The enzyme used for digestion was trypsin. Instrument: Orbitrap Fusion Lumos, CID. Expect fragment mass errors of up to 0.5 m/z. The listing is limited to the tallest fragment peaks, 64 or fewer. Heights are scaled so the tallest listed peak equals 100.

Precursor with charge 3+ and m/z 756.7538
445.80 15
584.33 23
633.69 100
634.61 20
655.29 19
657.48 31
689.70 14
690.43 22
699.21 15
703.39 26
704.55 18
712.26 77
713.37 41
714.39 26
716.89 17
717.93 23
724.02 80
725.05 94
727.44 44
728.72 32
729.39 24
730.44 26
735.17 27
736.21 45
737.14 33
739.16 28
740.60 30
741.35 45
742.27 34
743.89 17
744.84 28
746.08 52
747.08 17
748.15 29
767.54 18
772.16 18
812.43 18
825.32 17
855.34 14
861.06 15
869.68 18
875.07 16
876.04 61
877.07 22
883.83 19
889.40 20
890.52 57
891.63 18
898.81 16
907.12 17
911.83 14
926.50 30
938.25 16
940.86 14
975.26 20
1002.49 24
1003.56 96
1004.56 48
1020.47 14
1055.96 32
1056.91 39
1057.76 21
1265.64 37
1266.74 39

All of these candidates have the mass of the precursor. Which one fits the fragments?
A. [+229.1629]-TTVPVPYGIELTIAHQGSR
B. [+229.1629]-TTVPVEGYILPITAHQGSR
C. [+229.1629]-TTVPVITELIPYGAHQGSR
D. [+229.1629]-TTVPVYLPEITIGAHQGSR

Chosen: D ([+229.1629]-TTVPVYLPEITIGAHQGSR).

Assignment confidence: 99%
Fragment ions:
- y5, 584.33
- y6, 655.29
- y7, 712.26
- y8, 825.32
- y9, 926.50
- y12, 1265.64
- y12++, 633.69
- y16++, 869.68
- b5, 727.44
- b6, 890.52
- b7, 1003.56
- b15++, 911.83
- y7 isotope, 713.37
- b6 isotope, 891.63
- b7 isotope, 1004.56